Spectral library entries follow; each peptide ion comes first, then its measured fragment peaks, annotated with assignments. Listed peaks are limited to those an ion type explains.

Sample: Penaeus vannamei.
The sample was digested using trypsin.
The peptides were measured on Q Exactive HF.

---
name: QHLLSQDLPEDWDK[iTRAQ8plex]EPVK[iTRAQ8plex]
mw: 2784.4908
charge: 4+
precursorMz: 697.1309
msms:
  110.072: 39  # imm H
  159.092: 15  # imm W
  199.108: 18  # int PE-CO
  201.123: 11  # int LS
  227.103: 22  # int PE
  248.114: 12  # b2-H2O
  249.098: 24  # b2-NH3
  266.124: 15  # b2
  305.209: 44  # whole tag
  324.222: 23  # y3(2+)
  331.126: 16  # int SQD
  342.129: 34  # int PED
  362.181: 27  # b3-NH3
  379.208: 23  # b3
  411.707: 12  # b7(2+)
  451.316: 100  # y1
  475.266: 12  # b4-NH3
  492.289: 16  # b4
  548.337: 12  # int DK[iTRAQ8plex]
  550.382: 13  # y2
  604.894: 30  # y5(2+)
  647.437: 73  # y3
  662.403: 14  # y6(2+)
  755.448: 13  # y7(2+)
  804.403: 27  # b7-H2O
  805.388: 40  # b7-NH3
  812.961: 18  # y8(2+)
  822.413: 39  # b7
  926.008: 39  # y10(2+)
  935.506: 26  # b8
  1109.547: 11  # b16-H2O(2+)
Chance of being right: 0.99

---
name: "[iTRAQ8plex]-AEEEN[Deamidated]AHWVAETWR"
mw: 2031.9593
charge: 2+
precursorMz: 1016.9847
msms:
  110.071: 61  # imm H
  159.090: 21  # imm W
  175.118: 63  # y1
  300.151: 17  # int VAE
  348.245: 15  # a1
  361.191: 14  # y2
  376.242: 100  # b1
  462.244: 48  # y3
  477.284: 13  # a2
  505.284: 48  # b2
  543.749: 28  # b7(2+)
  634.330: 29  # b3
  636.784: 14  # b8(2+)
  662.321: 33  # y5
  761.392: 29  # y6
  763.366: 20  # b4
  878.394: 61  # b5
  930.438: 21  # y7-NH3
  947.465: 41  # y7
  949.441: 40  # b6
  1007.972: 13  # p-H2O(2+)
  1008.466: 18  # p-NH3(2+)
  1084.542: 25  # y8
  1086.499: 29  # b7
  1155.564: 79  # y9
  1270.572: 16  # y10
  1272.562: 15  # b8
  1399.613: 15  # y11
  1528.652: 19  # y12
  1657.701: 18  # y13
Chance of being right: 0.99